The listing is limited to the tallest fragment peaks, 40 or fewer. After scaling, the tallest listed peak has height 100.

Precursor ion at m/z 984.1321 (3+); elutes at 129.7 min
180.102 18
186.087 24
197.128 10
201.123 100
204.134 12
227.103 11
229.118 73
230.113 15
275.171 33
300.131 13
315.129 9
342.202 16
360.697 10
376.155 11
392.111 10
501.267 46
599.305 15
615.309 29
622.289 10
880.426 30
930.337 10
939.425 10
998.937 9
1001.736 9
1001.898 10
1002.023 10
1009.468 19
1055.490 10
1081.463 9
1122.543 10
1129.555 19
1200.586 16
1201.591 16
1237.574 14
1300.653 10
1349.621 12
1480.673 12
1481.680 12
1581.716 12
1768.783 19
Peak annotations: internal-GQ = 186.087; a2 = 201.123; y2 = 204.134; internal-PE = 227.103; b2 = 229.118; internal-TQ = 230.113; y3 = 275.171; internal-GQN = 300.131; internal-NAE = 315.129; b3 = 342.202; y5 = 501.267; y6 = 615.309; y8 = 880.426; y16-H2O²⁺ = 939.425; y9 = 1009.468; y18²⁺ = 1055.490; y10 = 1122.543; y11 = 1237.574; y13 = 1480.673; y13 isotope = 1481.680; y14 = 1581.716
Ranked matches:
1. DLIGQNAELTQWTDQDLEHQNPEAGK (0.99)
Precursor mass error: +0.1 ppm | Source protein: magnesium chelatase (CT1955, H2VFJ5) | Species: Chlorobaculum tepidum | Precursor neutral mass: 2949.374 Da | Residues whose order the peaks leave open: D1-L2, G4-E8, L9-W12, D14-Q15, H19-Q20, P22-E23, G25-K26

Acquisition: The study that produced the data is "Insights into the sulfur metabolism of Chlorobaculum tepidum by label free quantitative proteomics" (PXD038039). The sample was sourced from Chlorobaculum tepidum TLS. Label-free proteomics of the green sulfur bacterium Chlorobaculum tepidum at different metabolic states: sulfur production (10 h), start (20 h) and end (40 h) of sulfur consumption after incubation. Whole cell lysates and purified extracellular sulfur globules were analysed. The sample: material: whole cell lysate; time: 20 hours post incubation. The digesting enzyme was trypsin. The fragments were produced by HCD.